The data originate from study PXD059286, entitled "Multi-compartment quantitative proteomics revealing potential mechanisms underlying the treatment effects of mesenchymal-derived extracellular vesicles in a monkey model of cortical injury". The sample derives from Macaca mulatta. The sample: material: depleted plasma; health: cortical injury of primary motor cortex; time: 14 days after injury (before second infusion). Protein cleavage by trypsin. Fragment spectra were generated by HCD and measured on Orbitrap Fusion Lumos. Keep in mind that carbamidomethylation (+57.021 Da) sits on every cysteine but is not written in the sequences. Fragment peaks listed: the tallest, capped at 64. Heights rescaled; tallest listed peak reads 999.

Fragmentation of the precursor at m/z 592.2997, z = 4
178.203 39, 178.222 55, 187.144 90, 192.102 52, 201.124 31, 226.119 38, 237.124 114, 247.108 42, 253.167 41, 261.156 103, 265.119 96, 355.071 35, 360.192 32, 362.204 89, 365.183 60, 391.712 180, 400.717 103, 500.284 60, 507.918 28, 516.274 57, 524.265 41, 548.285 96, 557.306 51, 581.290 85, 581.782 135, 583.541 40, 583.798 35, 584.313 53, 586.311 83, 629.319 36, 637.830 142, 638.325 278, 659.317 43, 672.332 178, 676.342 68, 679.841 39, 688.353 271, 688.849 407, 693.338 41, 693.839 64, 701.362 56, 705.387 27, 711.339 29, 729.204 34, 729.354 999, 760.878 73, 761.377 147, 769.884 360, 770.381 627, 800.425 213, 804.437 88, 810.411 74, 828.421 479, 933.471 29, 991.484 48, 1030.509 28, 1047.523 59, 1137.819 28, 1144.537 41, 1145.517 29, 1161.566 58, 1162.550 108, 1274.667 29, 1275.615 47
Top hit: LRTEGDGVYTLNNEKQWTNK (almost certain, 99%)
Modifications: none; Formula: C102H160N30O35; Intensity explained: 75%; Bond coverage: 14 of 19; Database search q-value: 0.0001; Precursor neutral mass: 2365.170 Da; Order not shown by the fragments: L1-E4, N13-E14, N19-K20
Explained peaks:
y2 +NK	261.156
y3 +T	362.204
y4 +W	548.285
y5 +Q	676.342
y6 +K	804.437
y8 +NE	1047.523
y8++	524.265
y9 +N	1161.566
y9++	581.290
y10++ +L	637.830
y11++ +T	688.353
y12++ +Y	769.884
b4	500.284
b5 +G	557.306
b6 +D	672.332
b7 +G	729.354
b7++	365.183
b8 +V	828.421
b9 +Y	991.484
y5-NH3	659.317
y9-NH3	1144.537
y10-NH3++	629.319
y11-NH3++	679.841
y12-H2O++	760.878
y12-NH3++	761.377
b2-NH3	253.167
b7-H2O	711.339
b8-H2O	810.411
a7	701.362
a8	800.425
int(YT-CO)	237.124
int(YT-H2O)	247.108
int(YT)	265.119
y11++ isotope	688.849
y12++ isotope	770.381